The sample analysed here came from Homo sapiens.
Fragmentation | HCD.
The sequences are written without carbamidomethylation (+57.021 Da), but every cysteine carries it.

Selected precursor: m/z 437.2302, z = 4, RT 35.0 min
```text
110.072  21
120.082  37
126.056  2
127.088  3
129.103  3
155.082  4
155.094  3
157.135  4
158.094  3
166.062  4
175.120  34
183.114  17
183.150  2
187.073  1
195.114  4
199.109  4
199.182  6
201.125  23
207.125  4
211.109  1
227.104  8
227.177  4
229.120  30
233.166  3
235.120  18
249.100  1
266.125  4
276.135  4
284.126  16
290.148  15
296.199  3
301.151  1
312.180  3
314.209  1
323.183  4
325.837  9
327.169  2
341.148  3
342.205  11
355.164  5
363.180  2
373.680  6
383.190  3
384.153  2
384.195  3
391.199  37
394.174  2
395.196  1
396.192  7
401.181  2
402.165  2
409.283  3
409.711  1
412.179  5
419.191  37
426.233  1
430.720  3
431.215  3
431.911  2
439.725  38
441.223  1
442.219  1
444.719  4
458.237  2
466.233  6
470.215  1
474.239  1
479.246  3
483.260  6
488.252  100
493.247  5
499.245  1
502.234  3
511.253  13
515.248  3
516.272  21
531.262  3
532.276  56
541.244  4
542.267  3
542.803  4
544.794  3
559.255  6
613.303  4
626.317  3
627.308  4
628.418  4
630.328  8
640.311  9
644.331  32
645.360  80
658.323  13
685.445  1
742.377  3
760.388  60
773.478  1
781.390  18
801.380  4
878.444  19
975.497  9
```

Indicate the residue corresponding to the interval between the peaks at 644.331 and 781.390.
Here the gap is 137.059, a match for histidine (H) with its residue mass of 137.059.

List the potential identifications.
VGPEGAFLPPHQGFHR
Match probability: 99%

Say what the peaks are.
175.120	y1
312.180	y2
516.272	y4
644.331	y5
781.390	y6
391.199	y6++
878.444	y7
439.725	y7++
975.497	y8
488.252	y8++
325.837	y8+++
544.794	y9++
511.253	b6
658.323	b7
158.094	y1-NH3
442.219	y3-NH3
499.245	y4-NH3
627.308	y5-NH3
431.215	y7-NH3++
493.247	b6-H2O
640.311	b7-H2O
129.103	a2
483.260	a6
630.328	a7
127.088	int(GP-CO)
155.082	int(GP)
187.073	int(EG)
195.114	int(PP)
199.109	int(PE-CO)
207.125	int(PH-CO)
227.104	int(PE)
235.120	int(PH)
266.125	int(HQ)
276.135	int(GAF)
284.126	int(GPE)
341.148	int(GPEG)
355.164	int(PEGA)
363.180	int(PHQ)
470.215	int(HQGF)
502.234	int(PEGAF)
110.072	imm. H
120.082	imm. F